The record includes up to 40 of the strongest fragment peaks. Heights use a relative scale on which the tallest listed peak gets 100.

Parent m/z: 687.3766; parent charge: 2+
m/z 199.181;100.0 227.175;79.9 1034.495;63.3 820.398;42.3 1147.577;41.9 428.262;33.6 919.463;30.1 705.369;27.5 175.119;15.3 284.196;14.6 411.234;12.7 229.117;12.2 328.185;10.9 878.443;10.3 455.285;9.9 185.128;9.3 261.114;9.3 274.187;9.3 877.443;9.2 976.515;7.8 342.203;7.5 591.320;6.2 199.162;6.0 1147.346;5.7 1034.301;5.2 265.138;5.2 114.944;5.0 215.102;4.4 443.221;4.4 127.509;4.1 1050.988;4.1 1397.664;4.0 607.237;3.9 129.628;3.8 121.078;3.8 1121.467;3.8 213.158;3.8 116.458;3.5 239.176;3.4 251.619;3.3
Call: LLIDVDNYPGVR
Chance of being right: 99%
Monoisotopic mass: 1372.7351 Da; Error: +2.6 ppm; Intensity explained: 79%; Bond coverage: 9 of 11; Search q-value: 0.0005; From protein: Zeta toxin domain-containing protein (LOC112276807, A0A2K1L007); Protein's organism: Physcomitrium patens; Residues the ladder does not order: P9-G10
Identified fragments:
175.12: y1
199.18: a2
215.10: int DV
227.18: b2
229.12: int ID
274.19: y2
328.19: int IDV
342.20: int LID
411.23: y4-17
428.26: y4
455.29: b4
591.32: y5
705.37: y6
820.40: y7
919.46: y8
1034.50: y9
1147.58: y10

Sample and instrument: Origin (species): Physcomitrium patens. Recorded for this sample: material: protonema; treatment: low light; mixed genotypes: wild type background (plastid roGFP2 sensor line) and gr1 knockout. Proteolysis: trypsin. Fragmentation was carried out by HCD, with Q Exactive as the instrument.